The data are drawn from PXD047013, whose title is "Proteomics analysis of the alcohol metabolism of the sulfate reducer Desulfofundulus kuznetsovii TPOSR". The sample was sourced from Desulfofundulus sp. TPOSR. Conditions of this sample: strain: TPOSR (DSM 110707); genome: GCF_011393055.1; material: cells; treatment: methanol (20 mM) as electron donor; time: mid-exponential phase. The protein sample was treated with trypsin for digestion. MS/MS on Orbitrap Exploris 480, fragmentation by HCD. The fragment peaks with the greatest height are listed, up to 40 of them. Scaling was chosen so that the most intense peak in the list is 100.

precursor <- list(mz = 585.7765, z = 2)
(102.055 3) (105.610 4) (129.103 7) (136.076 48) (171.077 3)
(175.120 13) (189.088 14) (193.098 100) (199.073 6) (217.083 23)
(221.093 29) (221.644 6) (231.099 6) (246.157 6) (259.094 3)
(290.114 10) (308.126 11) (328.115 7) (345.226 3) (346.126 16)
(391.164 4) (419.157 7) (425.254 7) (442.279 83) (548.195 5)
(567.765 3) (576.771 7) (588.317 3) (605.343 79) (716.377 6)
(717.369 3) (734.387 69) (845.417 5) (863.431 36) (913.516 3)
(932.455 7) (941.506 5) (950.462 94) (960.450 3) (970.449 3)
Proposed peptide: GYSEEYPVAR (confidence 0.99)
Modifications: none
Backbone bonds with an ion: 8 of 9
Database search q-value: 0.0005
Source protein: Glutaryl-CoA dehydrogenase (Non-decarboxylating) (SAMN02745219_00003, A0A1M6A4N6)
Residues: 342-351
Neutral mass: 1169.538 Da
Peptide ends: one end was not made by the enzyme
Matched peaks: 102.055 E immonium | 136.076 Y immonium | 175.120 y1 | 189.088 internal-SE-CO | 193.098 a2 | 199.073 internal-SE-H2O | 217.083 internal-SE | 221.093 b2 | 231.099 internal-EE-CO | 246.157 y2 | 259.094 internal-EE | 290.114 b3-H2O | 308.126 b3 | 328.115 internal-SEE-H2O | 345.226 y3 | 346.126 internal-SEE | 419.157 b4-H2O | 425.254 y4-NH3 | 442.279 y4 | 576.771 precursor-H2O++ | 588.317 y5-NH3 | 605.343 y5 | 716.377 y6-H2O | 734.387 y6 | 845.417 y7-H2O | 863.431 y7 | 932.455 y8-H2O | 950.462 y8